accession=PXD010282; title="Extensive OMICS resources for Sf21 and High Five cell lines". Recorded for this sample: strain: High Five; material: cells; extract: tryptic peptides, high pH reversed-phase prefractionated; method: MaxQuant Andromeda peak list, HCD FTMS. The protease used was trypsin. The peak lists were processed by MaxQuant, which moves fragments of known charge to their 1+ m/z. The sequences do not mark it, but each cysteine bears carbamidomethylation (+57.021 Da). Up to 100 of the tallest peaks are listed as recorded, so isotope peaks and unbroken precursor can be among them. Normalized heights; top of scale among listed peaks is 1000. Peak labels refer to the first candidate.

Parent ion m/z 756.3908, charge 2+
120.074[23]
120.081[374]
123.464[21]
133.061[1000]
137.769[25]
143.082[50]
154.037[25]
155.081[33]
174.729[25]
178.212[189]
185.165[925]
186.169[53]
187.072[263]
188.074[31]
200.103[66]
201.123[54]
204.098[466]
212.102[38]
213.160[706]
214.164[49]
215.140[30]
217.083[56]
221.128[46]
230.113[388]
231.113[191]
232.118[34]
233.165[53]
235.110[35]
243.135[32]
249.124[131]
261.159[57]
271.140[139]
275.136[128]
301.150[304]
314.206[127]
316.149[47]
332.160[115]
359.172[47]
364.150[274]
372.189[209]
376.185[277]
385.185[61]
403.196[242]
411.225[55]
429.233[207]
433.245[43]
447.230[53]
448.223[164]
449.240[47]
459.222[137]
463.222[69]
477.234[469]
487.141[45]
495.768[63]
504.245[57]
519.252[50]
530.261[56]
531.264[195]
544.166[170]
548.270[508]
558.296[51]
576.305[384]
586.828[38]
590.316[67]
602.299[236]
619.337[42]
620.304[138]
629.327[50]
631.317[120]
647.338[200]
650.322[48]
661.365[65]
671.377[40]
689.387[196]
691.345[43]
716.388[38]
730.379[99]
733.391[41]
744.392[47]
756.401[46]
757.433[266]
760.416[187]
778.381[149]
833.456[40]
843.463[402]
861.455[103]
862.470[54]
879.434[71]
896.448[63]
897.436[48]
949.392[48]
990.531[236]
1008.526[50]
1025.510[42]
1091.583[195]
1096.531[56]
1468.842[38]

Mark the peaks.
133.061 is y1, 204.098 is y2, 275.136 is y3, 403.196 is y4, 504.245 is y5, 213.160 is b2, 314.206 is b3, 429.233 is b4, 576.305 is b5, 689.387 is b6, 760.416 is b7, 861.455 is b8, 1008.526 is b9, 187.072 is y2-NH3, 385.185 is y4-H2O, 411.225 is b4-H2O, 558.296 is b5-H2O, 671.377 is b6-H2O, 843.463 is b8-H2O, 990.531 is b9-H2O, 1091.583 is b10-H2O, 185.165 is a2, 143.082 is AA internal, 200.103 is QA internal, 201.123 is VT internal, 212.102 is TQ-H2O internal, 217.083 is TD internal, 221.128 is TF-CO internal, 230.113 is TQ internal, 231.113 is TF-H2O internal, 233.165 is FL-CO internal, 249.124 is TF internal, 261.159 is FL internal, 271.140 is QAA internal, 301.150 is TQA internal, 316.149 is VTD internal, 364.150 is TDF internal, 372.189 is TQAA internal, 376.185 is DFL internal, 433.245 is FLAT internal, 448.223 is FTQA internal, 463.222 is VTDF internal, 477.234 is TDFL internal, 120.081 is imm F, 186.169 is a2 iso1, 188.074 is y2-NH3 iso1, 214.164 is b2 iso1, 232.118 is TF-H2O internal iso1

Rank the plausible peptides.
IVTDFLATFTQAAN
Reliability: 99%